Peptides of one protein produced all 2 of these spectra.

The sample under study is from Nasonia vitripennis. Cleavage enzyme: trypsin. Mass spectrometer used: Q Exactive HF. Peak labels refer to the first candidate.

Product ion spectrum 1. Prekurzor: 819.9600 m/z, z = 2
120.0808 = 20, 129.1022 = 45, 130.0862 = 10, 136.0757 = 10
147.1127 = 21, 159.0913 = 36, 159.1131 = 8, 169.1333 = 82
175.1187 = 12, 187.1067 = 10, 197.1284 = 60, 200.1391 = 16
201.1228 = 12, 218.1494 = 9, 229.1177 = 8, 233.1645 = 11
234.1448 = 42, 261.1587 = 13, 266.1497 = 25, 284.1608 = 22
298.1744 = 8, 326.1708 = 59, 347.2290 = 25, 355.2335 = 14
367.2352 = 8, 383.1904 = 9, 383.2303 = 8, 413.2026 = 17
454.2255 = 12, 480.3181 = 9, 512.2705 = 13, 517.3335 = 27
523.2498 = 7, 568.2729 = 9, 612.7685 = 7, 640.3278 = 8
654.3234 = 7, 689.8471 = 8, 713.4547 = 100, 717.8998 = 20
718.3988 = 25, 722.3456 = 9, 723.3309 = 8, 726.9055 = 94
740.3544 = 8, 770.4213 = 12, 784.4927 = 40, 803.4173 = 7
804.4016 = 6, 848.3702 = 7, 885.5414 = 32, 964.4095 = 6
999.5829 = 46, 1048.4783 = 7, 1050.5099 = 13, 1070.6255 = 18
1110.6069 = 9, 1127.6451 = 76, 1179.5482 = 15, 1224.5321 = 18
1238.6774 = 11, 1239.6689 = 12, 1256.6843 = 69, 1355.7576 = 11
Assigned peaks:
ion	m/z
y1	147.1127
y2	234.1448
y3	347.2290
y5	517.3335
y7	713.4547
y8	784.4927
y9	885.5414
y10	999.5829
y11	1070.6255
y12	1127.6451
y13	1256.6843
y14	1355.7576
y15²⁺	726.9055
y16²⁺	770.4213
b2	187.1067
b3	284.1608
b4	383.2303
b5	512.2705
b7	640.3278
y1-H2O	129.1022
y1-NH3	130.0862
y12-NH3	1110.6069
y13-H2O	1238.6774
y13-NH3	1239.6689
y15-H2O²⁺	717.8998
y15-NH3²⁺	718.3988
b3-H2O	266.1497
a2	159.1131
a4	355.2335
int PV-CO	169.1333
int PV	197.1284
int IS	201.1228
int VE	229.1177
int PVE	326.1708
int PVGL	367.2352
int PVEG	383.1904
int SPVE	413.2026
int PVGLI	480.3181
int PVEGAN	568.2729
Peptide: VSPVEGANTAPVGLISK
Estimated probability: 0.99
Alternatives: none

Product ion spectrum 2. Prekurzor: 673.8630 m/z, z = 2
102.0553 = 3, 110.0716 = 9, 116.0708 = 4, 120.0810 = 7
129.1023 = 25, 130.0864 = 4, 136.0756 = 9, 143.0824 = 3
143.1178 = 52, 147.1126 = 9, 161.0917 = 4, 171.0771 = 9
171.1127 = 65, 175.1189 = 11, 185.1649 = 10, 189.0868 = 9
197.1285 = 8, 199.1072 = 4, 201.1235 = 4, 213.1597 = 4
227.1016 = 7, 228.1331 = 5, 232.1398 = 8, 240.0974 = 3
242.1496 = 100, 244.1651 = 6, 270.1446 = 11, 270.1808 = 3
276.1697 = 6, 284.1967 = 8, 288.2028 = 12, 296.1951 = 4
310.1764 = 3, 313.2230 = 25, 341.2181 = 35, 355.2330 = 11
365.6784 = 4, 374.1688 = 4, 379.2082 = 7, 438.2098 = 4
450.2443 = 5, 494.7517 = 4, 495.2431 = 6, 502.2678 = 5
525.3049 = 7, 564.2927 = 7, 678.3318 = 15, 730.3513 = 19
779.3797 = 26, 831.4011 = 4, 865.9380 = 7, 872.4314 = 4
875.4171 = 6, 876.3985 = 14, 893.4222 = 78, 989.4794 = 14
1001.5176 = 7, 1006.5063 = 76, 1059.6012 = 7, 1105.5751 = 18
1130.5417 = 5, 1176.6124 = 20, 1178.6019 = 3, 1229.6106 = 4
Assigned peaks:
ion	m/z
y1	175.1189
y2	232.1398
y3	379.2082
y4	450.2443
y5	564.2927
y6	678.3318
y7	779.3797
y8	893.4222
y9	1006.5063
y10	1105.5751
y11	1176.6124
b2	171.1127
b3	242.1496
b4	341.2181
y8-H2O	875.4171
y8-NH3	876.3985
y8-H2O²⁺	438.2098
y9-NH3	989.4794
y9-H2O²⁺	494.7517
y9-NH3²⁺	495.2431
a2	143.1178
a4	313.2230
int VI-CO	185.1649
int VI	213.1597
int IN	228.1331
int VAV	270.1808
int AVI	284.1967
imm. F	120.0810
Peptide: AVAVINTNNAFGR
Estimated probability: 0.99
Alternatives: none
Probable second peptide in the scan: STVPEFKVEGLTPGHEYK (3+), giving y1 147.1126, b2 189.0868, y2 310.1764, y6 730.3513, y7 831.4011, y10 1130.5417, y11 1229.6106

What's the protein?
Methyltransferase domain-containing protein (A0A7M7QCV2).